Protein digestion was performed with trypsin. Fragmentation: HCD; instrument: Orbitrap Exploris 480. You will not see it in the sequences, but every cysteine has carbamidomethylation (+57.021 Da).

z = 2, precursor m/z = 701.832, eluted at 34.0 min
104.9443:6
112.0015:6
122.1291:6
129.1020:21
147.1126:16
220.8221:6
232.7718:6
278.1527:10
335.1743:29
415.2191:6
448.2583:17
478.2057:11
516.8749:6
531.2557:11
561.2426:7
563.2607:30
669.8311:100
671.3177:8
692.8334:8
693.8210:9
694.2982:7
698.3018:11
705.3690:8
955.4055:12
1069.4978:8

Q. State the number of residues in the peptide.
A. Peptide length = 12 residues.

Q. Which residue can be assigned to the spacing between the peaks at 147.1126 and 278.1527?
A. Gap: 131.0401 | Match: methionine (M) | Residue mass: 131.0405

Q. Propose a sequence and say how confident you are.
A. GREM(ox)AHQELGMK
Probability correct: 0.99

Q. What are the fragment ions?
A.
| m/z | ion |
|---|---|
| 129.10 | y1-H2O |
| 147.11 | y1 |
| 278.15 | y2 |
| 335.17 | y3 |
| 448.26 | y4 |
| 478.21 | b8^2+ |
| 561.24 | b5 |
| 563.26 | b10^2+ |
| 669.83 | prec-CH4SO^2+ |
| 698.30 | b6 |
| 955.41 | b8 |

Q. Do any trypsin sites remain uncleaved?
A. Uncut after R2; total 1.